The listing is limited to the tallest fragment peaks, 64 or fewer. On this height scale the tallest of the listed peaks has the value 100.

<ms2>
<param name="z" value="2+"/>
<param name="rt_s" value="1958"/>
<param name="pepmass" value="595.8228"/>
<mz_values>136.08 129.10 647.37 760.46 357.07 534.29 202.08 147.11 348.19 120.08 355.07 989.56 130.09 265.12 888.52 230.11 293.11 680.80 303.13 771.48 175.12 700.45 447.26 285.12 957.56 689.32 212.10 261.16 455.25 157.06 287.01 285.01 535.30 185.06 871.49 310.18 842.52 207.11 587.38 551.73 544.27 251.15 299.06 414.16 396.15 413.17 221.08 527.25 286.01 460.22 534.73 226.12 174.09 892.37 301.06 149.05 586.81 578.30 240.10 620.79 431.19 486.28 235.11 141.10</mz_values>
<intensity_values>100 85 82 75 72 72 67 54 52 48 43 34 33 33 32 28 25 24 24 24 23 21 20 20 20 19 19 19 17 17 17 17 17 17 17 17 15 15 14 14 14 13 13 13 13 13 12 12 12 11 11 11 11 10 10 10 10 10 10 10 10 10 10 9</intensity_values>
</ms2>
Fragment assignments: y1-H2O = 129.10 | y1-NH3 = 130.09 | y1 = 147.11 | a2 = 174.09 | b2-NH3 = 185.06 | b2 = 202.08 | internal TQ-H2O = 212.10 | internal TQ = 230.11 | y2 = 261.16 | b3-H2O = 285.12 | b3 = 303.13 | y3 = 348.19 | b4-H2O = 413.17 | b4-NH3 = 414.16 | b4 = 431.19 | y4 = 447.26 | y9-H2O(2+) = 486.28 | b5-NH3 = 527.25 | y5 = 534.29 | b5 = 544.27 | prec-H2O(2+) = 586.81 | y6 = 647.37 | y7 = 760.46 | y8-NH3 = 871.49 | y8 = 888.52 | y9 = 989.56
Match: SNTQLLSVSNK
Confidence: 0.99
Mods: none
Chemical formula: C49H87N15O19
Error: +0.7 ppm
Intensity explained: 52%
Bond coverage: 9 of 10
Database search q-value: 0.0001
Species: Dicentrarchus labrax
Residues whose order the peaks leave open: S1-N2

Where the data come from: The sample comes from Dicentrarchus labrax. Experimental condition: material: blood serum. Digestion: trypsin. The instrument in this experiment was Orbitrap Exploris 480.